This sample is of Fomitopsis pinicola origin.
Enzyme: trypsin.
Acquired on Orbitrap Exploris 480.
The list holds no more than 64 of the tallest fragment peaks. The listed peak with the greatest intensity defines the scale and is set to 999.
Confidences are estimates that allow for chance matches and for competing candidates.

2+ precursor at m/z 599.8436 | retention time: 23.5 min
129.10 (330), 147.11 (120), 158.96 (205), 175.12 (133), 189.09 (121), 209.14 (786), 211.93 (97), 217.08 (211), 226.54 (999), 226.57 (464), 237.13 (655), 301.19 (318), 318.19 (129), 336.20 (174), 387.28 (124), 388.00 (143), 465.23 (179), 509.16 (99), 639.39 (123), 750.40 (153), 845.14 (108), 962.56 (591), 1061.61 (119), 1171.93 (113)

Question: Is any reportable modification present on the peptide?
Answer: No, there is none to report.

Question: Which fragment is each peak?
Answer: 129.10 -> y(1)-H2O, 147.11 -> y(1), 209.14 -> a(2), 237.13 -> b(2), 318.19 -> b(3)-H2O, 336.20 -> b(3), 465.23 -> y(5), 750.40 -> y(8), 962.56 -> y(10), 1061.61 -> y(11)

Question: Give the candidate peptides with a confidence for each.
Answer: HVVLATIGSSSK (confidence 99%)

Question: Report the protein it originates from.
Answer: Eukaryotic translation initiation factor 3 subunit B (PRT1, A0A165R5J3, Daedalea quercina), residues 533 to 544 (not unique: other genes encoding it, 1).

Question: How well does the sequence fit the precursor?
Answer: Theoretical m/z = 599.8431, thus error = +0.8 ppm.